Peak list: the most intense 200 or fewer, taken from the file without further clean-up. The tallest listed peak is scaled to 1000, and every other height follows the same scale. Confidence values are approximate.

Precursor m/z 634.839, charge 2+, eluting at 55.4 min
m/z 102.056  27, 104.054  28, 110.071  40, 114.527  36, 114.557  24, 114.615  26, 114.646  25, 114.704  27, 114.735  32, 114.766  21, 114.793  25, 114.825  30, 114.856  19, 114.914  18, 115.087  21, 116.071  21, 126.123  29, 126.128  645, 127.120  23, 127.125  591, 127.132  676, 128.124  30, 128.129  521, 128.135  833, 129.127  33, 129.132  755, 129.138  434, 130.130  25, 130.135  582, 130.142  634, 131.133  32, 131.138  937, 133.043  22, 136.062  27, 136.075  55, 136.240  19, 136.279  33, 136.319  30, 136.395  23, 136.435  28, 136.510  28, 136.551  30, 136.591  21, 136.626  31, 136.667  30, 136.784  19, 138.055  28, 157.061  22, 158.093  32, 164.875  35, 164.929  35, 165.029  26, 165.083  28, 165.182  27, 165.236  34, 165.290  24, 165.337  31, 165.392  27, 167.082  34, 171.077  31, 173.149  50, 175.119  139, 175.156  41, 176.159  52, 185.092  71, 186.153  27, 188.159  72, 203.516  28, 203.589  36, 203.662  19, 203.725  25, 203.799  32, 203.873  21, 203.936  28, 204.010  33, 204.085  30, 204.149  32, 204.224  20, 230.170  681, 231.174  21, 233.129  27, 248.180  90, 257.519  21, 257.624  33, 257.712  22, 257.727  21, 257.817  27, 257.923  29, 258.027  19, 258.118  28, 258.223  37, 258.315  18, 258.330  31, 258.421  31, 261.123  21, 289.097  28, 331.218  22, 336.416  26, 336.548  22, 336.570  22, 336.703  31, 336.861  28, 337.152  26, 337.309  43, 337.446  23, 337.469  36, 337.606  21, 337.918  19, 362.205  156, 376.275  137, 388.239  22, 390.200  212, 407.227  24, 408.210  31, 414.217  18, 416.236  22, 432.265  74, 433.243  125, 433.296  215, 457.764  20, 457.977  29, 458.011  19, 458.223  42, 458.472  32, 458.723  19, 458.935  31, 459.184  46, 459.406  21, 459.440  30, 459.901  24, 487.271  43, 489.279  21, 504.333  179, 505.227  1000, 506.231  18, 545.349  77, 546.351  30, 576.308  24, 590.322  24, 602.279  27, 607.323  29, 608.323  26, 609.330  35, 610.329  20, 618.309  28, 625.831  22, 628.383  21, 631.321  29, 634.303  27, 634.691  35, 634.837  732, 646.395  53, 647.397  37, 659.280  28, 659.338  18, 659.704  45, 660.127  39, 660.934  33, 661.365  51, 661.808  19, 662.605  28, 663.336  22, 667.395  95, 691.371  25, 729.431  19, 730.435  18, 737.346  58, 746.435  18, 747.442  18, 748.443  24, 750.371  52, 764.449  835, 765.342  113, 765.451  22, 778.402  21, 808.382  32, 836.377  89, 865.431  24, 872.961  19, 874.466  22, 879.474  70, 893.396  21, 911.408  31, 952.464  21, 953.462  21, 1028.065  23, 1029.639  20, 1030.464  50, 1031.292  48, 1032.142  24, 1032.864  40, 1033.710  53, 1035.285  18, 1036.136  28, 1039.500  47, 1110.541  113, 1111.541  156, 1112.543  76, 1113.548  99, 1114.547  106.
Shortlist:
1) [TMT6plex]-C[Carbamidomethyl]DPYAGK[TMT6plex] [99%]
Mods: a TMT 6/10/11-plex tag on the N-terminus, carbamidomethylation on C1 and a TMT 6/10/11-plex tag on K7
Bonds covered: 6 of 6
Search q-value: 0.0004
Protein match: Myoferlin (Myof, Q69ZN7)
Precursor neutral mass: 1267.663 Da
Peak annotations: y1 = 376.275; y2 = 433.296; y3 = 504.333; y4 = 667.395; y5 = 764.449; y6 = 879.474; b1 = 390.200; b2 = 505.227; b3 = 602.279; b4 = 765.342; b5 = 836.377; b6 = 893.396; a1 = 362.205; a4 = 737.346; a5 = 808.382; precursor-H2O²⁺ = 625.831; precursor²⁺ = 634.837; internal PY-CO = 233.129; internal PY = 261.123; imm(C(cam)) = 133.043; imm(Y) = 136.075; tag ion = 230.170; reporter ion = 126.123; reporter ion = 126.128; reporter ion = 127.120; reporter ion = 127.125; reporter ion = 127.132; reporter ion = 128.124; reporter ion = 128.129; reporter ion = 128.135; reporter ion = 129.127; reporter ion = 129.132; reporter ion = 129.138; reporter ion = 130.130; reporter ion = 130.135; reporter ion = 130.142; reporter ion = 131.133; reporter ion = 131.138; tag ion 13C = 231.174; b2 13C = 506.231; y5 13C = 765.451
Looks chimeric with: [TMT6plex]-TTITTTTSSSTTVGSAR (3+, m/z 634.34): y1 = 175.119; b2 = 432.265; y5 = 489.279; b3 = 545.349; y6 = 590.322; b4 = 646.395; y7 = 691.371; b5 = 747.442; y8 = 778.402; y9 = 865.431; y10 = 952.464

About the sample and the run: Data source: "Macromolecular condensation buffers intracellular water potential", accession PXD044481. Sample species: Mus musculus. Recorded for this sample: material: primary lung fibroblasts; tmt channels: control, hypoosmotic, hyperosmotic, low temperature, high temperature (duplicates) mixed in one run. The proteins had been digested by trypsin. Acquisition: HCD on Q Exactive.